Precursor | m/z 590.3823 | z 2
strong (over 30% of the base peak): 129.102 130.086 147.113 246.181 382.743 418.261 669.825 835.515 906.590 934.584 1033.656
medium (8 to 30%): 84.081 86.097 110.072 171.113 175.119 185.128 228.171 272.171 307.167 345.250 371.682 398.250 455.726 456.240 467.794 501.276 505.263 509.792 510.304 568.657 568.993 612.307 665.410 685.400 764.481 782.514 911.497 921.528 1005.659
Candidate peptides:
#1 LAGRPAVVAVVK	0.99
Error: +0.1 ppm
Matched intensity: 77%
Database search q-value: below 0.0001
Protein: Alanine--tRNA ligase (alaS, Q0RF65)
Position in protein: 800-811
Neutral mass: 1178.750 Da
Order not fixed by the main ion series: L1-A2, G3-R4, P5-V7
Identified fragments: 934.584 b10; 835.515 b9; 147.113 y1; 129.102 y1-H2O; 246.181 y2; 418.261 b9^2; 906.590 a10; 382.743 b8^2; 130.086 y1-NH3; 1033.656 b11; 764.481 b8; 86.097 imm(L/I); 1005.659 a11; 84.081 imm(K-NH3); 665.410 b7; 345.250 y3; 467.794 b10^2; 782.514 y8; 398.250 b4; 185.128 b2; 228.171 y2-H2O; 171.113 int AV

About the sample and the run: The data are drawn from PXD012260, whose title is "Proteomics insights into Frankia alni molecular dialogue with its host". organism=Frankia alni ACN14a. Sample conditions: strain: ACN14a. Peptides were produced with trypsin as the protease. Spectrometer: Q Exactive.